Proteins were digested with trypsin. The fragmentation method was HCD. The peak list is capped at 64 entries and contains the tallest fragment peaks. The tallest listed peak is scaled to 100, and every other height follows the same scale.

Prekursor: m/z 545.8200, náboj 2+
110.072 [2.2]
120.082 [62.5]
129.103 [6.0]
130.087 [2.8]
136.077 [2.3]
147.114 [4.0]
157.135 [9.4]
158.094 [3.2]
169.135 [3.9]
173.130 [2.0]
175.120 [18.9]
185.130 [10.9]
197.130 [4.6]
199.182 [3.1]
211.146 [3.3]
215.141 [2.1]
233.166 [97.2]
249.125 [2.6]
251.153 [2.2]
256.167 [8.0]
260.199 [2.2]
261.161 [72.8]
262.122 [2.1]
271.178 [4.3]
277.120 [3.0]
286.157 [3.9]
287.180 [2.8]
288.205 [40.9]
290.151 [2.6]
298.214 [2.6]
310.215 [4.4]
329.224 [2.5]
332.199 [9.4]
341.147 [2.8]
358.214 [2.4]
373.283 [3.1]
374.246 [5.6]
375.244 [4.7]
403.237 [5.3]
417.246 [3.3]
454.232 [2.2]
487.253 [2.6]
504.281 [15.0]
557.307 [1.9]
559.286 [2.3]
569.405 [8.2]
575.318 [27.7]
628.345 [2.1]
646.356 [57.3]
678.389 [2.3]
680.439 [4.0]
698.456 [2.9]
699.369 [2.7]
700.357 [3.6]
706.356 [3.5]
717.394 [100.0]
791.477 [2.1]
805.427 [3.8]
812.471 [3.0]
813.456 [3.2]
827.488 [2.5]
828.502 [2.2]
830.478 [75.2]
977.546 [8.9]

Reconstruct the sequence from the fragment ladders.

With m/z 545.8200 and charge 2+, the precursor has a neutral mass of 1089.625 Da.

y ladder from the C-terminus, baseline water + proton = 19.018:
y1 175.120: +156.102 = R
y2 288.205: +113.085 = L/I
y3 417.246: +129.041 = E
y4 504.281: +87.035 = S
y5 575.318: +71.037 = A
y6 646.356: +71.038 = A
y7 717.394: +71.038 = A
y8 830.478: +113.084 = L/I
y9 977.546: +147.068 = F
Difference between MH+ and the last y ion: 113.09 = L/I

b ions in order from the N-terminus, measured from a proton (1.007):
b2 261.161: +260.154 = a gap that fits F + L/I (order open)
b3 374.246: +113.085 = L/I

Sequence matched: IFIAAASEIR (theoretical mass 1089.618 Da). The ladders do not distinguish L from I.

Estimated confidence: 99%
Identified fragments: 175.120 = y_1; 288.205 = y_2; 417.246 = y_3; 504.281 = y_4; 575.318 = y_5; 646.356 = y_6; 717.394 = y_7; 830.478 = y_8; 977.546 = y_9; 261.161 = b_2; 374.246 = b_3; 158.094 = y_1-17; 271.178 = y_2-17; 487.253 = y_4-17; 557.307 = y_5-18; 628.345 = y_6-18; 812.471 = y_8-18; 813.456 = y_8-17; 233.166 = a_2; 157.135 = internal IA-28; 185.130 = internal IA; 256.167 = internal IAA; 332.199 = internal FIA; 403.237 = internal FIAA; 120.082 = imm(F)